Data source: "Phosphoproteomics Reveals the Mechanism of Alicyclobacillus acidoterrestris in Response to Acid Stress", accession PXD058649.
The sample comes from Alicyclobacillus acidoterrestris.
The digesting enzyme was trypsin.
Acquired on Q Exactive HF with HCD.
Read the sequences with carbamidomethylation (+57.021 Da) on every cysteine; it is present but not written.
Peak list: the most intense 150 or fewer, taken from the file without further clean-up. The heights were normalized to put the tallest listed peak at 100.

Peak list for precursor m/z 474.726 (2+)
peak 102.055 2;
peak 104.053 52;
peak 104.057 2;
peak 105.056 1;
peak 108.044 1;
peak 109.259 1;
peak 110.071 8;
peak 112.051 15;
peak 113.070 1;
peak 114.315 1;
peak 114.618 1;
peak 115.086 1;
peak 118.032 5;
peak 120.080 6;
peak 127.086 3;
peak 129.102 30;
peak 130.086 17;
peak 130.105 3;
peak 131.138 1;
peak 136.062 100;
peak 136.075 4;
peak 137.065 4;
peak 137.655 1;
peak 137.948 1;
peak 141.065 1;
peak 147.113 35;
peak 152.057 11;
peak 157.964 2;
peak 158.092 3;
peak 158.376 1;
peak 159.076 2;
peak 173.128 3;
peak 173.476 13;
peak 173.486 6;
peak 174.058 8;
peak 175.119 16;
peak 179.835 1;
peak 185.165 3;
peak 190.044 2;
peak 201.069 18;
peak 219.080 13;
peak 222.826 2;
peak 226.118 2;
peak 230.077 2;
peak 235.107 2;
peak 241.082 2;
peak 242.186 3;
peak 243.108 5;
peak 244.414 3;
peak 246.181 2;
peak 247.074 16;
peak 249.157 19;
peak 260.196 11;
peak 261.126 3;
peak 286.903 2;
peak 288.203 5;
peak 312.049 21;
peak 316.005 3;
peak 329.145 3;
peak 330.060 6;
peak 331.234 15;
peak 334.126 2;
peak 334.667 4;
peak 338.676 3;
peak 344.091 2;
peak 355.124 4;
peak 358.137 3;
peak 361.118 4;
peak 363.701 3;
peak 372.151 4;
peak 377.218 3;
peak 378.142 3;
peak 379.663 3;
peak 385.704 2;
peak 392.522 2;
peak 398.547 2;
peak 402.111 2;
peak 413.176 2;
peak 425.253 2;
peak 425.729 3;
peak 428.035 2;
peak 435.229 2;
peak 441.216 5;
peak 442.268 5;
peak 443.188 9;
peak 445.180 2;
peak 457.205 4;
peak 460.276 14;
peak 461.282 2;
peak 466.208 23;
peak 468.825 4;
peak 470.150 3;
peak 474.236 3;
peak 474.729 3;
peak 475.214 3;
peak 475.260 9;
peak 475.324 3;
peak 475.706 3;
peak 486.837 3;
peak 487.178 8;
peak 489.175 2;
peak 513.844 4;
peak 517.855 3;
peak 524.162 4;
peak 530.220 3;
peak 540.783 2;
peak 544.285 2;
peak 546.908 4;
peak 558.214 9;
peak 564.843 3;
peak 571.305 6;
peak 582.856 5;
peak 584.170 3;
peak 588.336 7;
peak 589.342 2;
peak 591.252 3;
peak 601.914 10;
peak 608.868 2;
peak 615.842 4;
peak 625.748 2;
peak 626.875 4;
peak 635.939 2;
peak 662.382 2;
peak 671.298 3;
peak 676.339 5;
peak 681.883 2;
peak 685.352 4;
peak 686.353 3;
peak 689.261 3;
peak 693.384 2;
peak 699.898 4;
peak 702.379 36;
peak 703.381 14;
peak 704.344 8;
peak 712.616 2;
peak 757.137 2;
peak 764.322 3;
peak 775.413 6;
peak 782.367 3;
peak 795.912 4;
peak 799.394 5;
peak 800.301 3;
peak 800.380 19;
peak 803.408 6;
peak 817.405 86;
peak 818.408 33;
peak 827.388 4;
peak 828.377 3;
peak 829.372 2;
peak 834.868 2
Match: MDNQEALK - very high
PTMs: none
Chemical formula: C38H65N11O15S
Theoretical neutral mass: 947.4382 Da
Explained intensity: 48%
Bond coverage: 7 of 7
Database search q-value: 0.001
Protein: Peptide methionine sulfoxide reductase MsrB (msrB, T0D5W8)
Position in protein: 1-8
Taxon: Alicyclobacillus acidoterrestris
Observed mass: 947.437 Da
Peak labels:
| m/z | ion |
|---|---|
| 102.055 | imm E |
| 104.053 | imm M |
| 105.056 | imm M isotope |
| 129.102 | y1-18 |
| 130.086 | y1-17 |
| 130.105 | y1-18 isotope |
| 147.113 | y1 |
| 219.080 | a2 |
| 230.077 | int. DN |
| 242.186 | y2-18 |
| 243.108 | int. NQ |
| 247.074 | b2 |
| 260.196 | y2 |
| 329.145 | int. QEA |
| 331.234 | y3 |
| 344.091 | b3-17 |
| 358.137 | int. DNQ |
| 361.118 | b3 |
| 372.151 | int. NQE |
| 442.268 | y4-18 |
| 443.188 | int. NQEA |
| 460.276 | y4 |
| 461.282 | y4 isotope |
| 466.208 | precursor-17^2 |
| 474.729 | precursor^2 |
| 487.178 | int. DNQE |
| 489.175 | b4 |
| 571.305 | y5-17 |
| 588.336 | y5 |
| 589.342 | y5 isotope |
| 685.352 | y6-17 |
| 686.353 | y6-17 isotope |
| 689.261 | b6 |
| 702.379 | y6 |
| 703.381 | y6 isotope |
| 799.394 | y7-18 |
| 800.380 | y7-17 |
| 817.405 | y7 |
| 818.408 | y7 isotope |